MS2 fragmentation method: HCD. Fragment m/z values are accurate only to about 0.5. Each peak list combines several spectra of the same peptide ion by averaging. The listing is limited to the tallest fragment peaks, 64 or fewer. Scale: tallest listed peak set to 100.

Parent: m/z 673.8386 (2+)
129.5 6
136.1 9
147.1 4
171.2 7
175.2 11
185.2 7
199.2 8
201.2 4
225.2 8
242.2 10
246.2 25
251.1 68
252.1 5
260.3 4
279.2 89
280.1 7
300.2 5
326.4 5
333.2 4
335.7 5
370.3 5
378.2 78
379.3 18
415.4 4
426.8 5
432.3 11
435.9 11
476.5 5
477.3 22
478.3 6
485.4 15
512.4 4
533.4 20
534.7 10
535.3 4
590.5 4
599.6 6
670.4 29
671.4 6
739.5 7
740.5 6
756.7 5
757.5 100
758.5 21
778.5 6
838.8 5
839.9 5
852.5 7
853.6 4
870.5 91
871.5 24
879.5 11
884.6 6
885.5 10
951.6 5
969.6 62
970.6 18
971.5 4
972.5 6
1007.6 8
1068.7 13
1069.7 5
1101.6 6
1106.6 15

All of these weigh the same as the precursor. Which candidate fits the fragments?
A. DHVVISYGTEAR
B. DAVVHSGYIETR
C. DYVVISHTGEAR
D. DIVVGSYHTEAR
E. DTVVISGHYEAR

Choice C (DYVVISHTGEAR).

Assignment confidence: 0.99
Assigned peaks: 136.1 (imm(Y)), 175.2 (y1), 246.2 (y2), 251.1 (a2), 279.2 (b2), 335.7 (y6++), 378.2 (b3), 432.3 (y4), 435.9 (y8++), 477.3 (b4), 478.3 (b4 iso1), 485.4 (y9++), 533.4 (y5), 590.5 (b5), 670.4 (y6), 671.4 (y6 iso1), 739.5 (y7-H2O), 757.5 (y7), 758.5 (y7 iso1), 852.5 (y8-H2O), 870.5 (y8), 871.5 (y8 iso1), 951.6 (y9-H2O), 969.6 (y9), 970.6 (y9 iso1), 972.5 (b9), 1068.7 (y10), 1069.7 (y10 iso1), 1101.6 (b10)